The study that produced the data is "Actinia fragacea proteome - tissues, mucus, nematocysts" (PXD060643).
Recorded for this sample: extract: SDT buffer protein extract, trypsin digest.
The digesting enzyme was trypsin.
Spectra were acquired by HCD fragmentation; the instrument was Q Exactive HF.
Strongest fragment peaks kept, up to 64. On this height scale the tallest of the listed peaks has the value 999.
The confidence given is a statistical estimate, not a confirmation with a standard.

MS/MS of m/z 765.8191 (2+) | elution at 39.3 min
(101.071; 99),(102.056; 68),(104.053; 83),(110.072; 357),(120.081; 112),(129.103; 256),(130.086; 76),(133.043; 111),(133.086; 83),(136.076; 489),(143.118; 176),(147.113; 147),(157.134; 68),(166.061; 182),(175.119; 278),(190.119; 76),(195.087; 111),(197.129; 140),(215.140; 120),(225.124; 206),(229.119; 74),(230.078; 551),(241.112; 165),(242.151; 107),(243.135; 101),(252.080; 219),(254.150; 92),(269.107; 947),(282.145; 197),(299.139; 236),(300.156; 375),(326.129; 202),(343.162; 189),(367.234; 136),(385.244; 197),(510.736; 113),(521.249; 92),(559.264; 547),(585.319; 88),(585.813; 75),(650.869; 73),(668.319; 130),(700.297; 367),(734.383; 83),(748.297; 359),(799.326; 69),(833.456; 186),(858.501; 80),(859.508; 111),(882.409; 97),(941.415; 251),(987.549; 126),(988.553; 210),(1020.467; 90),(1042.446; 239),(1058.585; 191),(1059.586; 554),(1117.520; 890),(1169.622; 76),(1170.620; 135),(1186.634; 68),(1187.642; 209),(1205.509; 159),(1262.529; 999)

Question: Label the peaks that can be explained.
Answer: imm. M (104.05) | imm. H (110.07) | imm. F (120.08) | imm. C(cam) (133.04) | imm. Y (136.08) | y1 (175.12) | a2 (241.11) | b2 (269.11) | b3 (326.13) | y4 (521.25) | y5 (668.32) | y11++ (700.30) | y7 (882.41) | y8 (1042.45) | y9 (1205.51) | y10 (1262.53)

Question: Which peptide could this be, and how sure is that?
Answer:
* MHGYC[Carbamidomethyl]DVFSVC[Carbamidomethyl]R | near certain, 99%

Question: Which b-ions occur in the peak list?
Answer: b2 and b3.

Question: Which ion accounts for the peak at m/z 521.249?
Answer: Ion: y4. m/z: 521.249. Corresponds to the last 4 residues (SVCR), charge 1+.

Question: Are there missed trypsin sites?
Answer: No site was missed.

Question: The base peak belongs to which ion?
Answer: The ion y10 gives the peak at m/z 1262.529; it corresponds to the last 10 residues (GYCDVFSVCR), charge 1+.